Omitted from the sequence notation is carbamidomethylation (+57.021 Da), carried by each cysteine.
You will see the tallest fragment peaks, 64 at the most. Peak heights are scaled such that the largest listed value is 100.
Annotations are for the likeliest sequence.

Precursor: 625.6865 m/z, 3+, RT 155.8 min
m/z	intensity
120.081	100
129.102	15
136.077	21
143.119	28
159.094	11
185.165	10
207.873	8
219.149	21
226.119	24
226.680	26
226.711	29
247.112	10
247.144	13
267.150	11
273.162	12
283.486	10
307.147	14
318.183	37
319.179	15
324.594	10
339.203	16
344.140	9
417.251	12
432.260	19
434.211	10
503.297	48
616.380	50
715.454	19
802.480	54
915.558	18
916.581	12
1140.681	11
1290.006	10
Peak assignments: 319.179 is y3 +GSR | 432.260 is y4 +L | 503.297 is y5 +A | 616.380 is y6 +I | 715.454 is y7 +V | 802.480 is y8 +S | 915.558 is y9 +L | 1140.681 is y11 +PQ | 318.183 is b3 +GIF | 417.251 is b4 +V | 143.119 is a2 | 219.149 is int. FV-28 | 226.119 is int. PQ | 247.144 is int. FV | 339.203 is int. PQL | 120.081 is immonium F
Likeliest peptide: GIFVFGNPQLSVIALGSR [high, 99%]
Modifications: none | Elemental formula: C87H139N23O23 | Calculated mass: 1874.0414 Da | Explained intensity: 68% | Bond coverage: 10 of 17 | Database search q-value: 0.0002 | Measured neutral mass: 1874.038 Da

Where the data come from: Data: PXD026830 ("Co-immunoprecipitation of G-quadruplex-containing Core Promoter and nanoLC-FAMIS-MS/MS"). Sample: Homo sapiens. The sample: strain: HEK293T; material: nuclear extract; extract: pull-down with biotinylated G4-containing core promoter DNA; treatment: TMPyP4; dose: 20 µM. Enzyme used for proteolysis: trypsin. The peptide ions were fragmented by HCD; the mass spectrometer was Orbitrap Exploris 480.